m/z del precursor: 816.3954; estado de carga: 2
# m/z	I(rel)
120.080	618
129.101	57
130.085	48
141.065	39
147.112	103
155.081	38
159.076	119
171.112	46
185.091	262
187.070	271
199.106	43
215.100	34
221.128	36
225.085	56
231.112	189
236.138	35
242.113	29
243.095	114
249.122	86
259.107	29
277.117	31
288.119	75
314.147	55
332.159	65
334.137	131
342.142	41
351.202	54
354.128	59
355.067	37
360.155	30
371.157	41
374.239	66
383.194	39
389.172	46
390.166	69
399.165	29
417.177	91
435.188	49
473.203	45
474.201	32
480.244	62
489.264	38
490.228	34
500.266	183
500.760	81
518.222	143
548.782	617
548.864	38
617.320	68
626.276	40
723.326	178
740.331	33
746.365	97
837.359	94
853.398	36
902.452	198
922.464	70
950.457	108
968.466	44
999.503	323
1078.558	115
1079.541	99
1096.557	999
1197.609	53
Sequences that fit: {"GEFTTPPGVEQDNIK": "99%"}
PTMs: none
Calculated mass: 1630.7839 Da
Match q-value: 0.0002
Source protein: Uncharacterized protein (NITMOv2_4127, A0A0K2GI30)
Observed mass: 1630.776 Da
Residues the ladder does not order: G1-E2, G8-V9, N13-I14
Matched peaks: 147.112 -> y1; 374.239 -> y3; 489.264 -> y4; 617.320 -> y5; 746.365 -> y6; 902.452 -> y8; 999.503 -> y9; 1096.557 -> y10; 548.782 -> y10^2+; 1197.609 -> y11; 187.070 -> b2; 334.137 -> b3; 435.188 -> b4; 129.101 -> y1-18; 130.085 -> y1-17; 1078.558 -> y10-18; 1079.541 -> y10-17; 417.177 -> b4-18; 518.222 -> b5-18; 159.076 -> a2; 155.081 -> int. PG; 171.112 -> int. TP-28; 199.106 -> int. TP; 221.128 -> int. FT-28; 231.112 -> int. FT-18; 249.122 -> int. FT; 259.107 -> int. EF-18; 277.117 -> int. EF; 351.202 -> int. PPGV; 480.244 -> int. PPGVE; 626.276 -> int. PGVEQD; 120.080 -> F immonium

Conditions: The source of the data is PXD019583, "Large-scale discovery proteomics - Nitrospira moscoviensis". The specimen is from Nitrospira moscoviensis. Recorded for this sample: run type: fraction series; strain: M-1; genome: NZ_CP011801.1; material: cells; medium: NOB mineral salts medium with nitrite; setting: membrane bioreactor, steady state; extract: soluble protein fraction, high pH reversed-phase fractionated; fraction: high pH fraction 2. Proteins were digested with trypsin. For these measurements the instrument was Q Exactive.